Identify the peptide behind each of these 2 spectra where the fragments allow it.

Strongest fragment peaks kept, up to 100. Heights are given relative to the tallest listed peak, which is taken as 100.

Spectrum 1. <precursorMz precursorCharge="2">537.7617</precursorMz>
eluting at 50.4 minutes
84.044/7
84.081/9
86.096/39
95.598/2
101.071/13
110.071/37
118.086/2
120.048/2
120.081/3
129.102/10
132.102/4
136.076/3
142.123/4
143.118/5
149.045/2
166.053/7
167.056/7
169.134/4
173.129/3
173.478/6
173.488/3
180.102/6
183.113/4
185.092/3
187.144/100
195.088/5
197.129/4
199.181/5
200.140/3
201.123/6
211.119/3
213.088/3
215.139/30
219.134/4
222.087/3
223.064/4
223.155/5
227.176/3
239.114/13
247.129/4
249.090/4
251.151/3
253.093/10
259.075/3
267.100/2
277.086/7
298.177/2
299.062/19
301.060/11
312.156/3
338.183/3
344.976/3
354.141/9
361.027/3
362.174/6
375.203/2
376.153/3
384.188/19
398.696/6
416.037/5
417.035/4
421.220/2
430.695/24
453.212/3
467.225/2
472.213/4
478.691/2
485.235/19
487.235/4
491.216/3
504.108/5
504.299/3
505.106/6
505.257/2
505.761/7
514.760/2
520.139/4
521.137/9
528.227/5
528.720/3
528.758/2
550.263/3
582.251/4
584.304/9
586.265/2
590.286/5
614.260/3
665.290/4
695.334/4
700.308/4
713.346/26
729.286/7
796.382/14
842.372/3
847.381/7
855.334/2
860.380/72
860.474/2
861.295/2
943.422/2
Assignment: TLM(ox)VEHTDI
How sure: 70%
Competing matches: TLM(ox)EVHTDI 25%
Two adjacent residues could be the other way round.
Peak assignments, assuming the first:
- 187.144: a2
- 860.380: y7
- 86.096: immonium L/I
- 110.071: immonium H
- 215.139: b2
- 713.346: y6
- 430.695: y7++
- 485.235: y4
- 796.382: y7-CH4SO
- 239.114: int HT
- 354.141: int HTD
- 505.761: p-CH4SO++
- 84.044: immonium E-H2O
- 398.696: y7-CH4SO++
- 362.174: b3
- 590.286: b5
- 132.102: y1
- 247.129: y2
- 197.129: b2-H2O
- 695.334: y6-H2O
- 487.235: y8++
- 472.213: b8++
- 211.119: int HT-CO
- 376.153: int M(ox)VE
- 842.372: y7-H2O
- 467.225: y4-H2O
- 528.758: p-H2O++
- 943.422: b8
- 298.177: b3-CH4SO

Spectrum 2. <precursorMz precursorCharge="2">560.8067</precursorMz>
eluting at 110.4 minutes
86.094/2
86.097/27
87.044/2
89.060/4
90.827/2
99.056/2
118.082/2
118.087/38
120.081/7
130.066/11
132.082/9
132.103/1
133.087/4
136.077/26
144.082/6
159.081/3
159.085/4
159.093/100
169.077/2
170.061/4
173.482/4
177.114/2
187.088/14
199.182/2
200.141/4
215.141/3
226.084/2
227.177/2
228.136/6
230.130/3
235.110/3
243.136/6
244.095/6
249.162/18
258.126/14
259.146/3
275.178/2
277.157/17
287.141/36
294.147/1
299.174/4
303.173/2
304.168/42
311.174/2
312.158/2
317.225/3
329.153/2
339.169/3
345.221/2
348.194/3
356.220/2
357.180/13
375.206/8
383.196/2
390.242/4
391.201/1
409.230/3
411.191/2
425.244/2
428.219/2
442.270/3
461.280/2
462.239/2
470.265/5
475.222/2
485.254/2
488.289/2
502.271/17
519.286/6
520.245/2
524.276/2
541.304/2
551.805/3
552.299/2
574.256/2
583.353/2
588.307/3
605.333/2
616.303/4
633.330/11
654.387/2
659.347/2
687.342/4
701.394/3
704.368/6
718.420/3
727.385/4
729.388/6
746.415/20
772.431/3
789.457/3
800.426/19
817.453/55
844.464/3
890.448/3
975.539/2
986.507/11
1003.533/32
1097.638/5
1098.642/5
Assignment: YLLENLAWV
How sure: 60%
Competing matches: YLLENIAWV 40%
I/L variants: identical fragment masses.
Peak assignments, assuming the first:
- 159.093: immonium W
- 817.453: b7
- 304.168: y2
- 118.087: y1
- 1003.533: b8
- 86.097: immonium L/I
- 136.077: immonium Y
- 746.415: b6
- 800.426: b7-NH3
- 249.162: a2
- 277.157: b2
- 258.126: int AW
- 357.180: int LEN
- 986.507: b8-NH3
- 633.330: b5
- 375.206: y3
- 243.136: int LE
- 729.388: b6-NH3
- 244.095: int EN
- 519.286: b4
- 228.136: int NL
- 470.265: int LLEN
- 299.174: int NLA
- 616.303: b5-NH3
- 390.242: b3
- 200.141: int NL-CO
- 339.169: int LEN-H2O
- 551.805: p-H2O++
- 230.130: int AW-CO
- 789.457: a7
- 215.141: int LE-CO
- 718.420: a6
- 844.464: y7
- 259.146: b2-H2O
- 552.299: p-NH3++
- 226.084: int EN-H2O
- 975.539: a8
- 428.219: int ENLA
- 488.289: y4
- 199.182: int LL-CO
- 227.177: int LL
- 485.254: int NLAW
- 605.333: a5
- 356.220: int LLE

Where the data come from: The sample originates from Homo sapiens. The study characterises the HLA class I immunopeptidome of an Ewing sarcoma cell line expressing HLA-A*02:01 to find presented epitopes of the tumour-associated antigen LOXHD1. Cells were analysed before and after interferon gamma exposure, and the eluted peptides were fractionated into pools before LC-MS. The sample: run type: fraction series; strain: SK-N-MC expressing HLA-A*02:01; material: cells; health: Ewing sarcoma; treatment: interferon gamma; dose: 100 IU/mL; time: 24 h; extract: HLA class I peptides (bb7.2 immunoprecipitation); fraction: 2. Digestion protocol: none (no protease). Instrument = Orbitrap Fusion; fragmentation = HCD.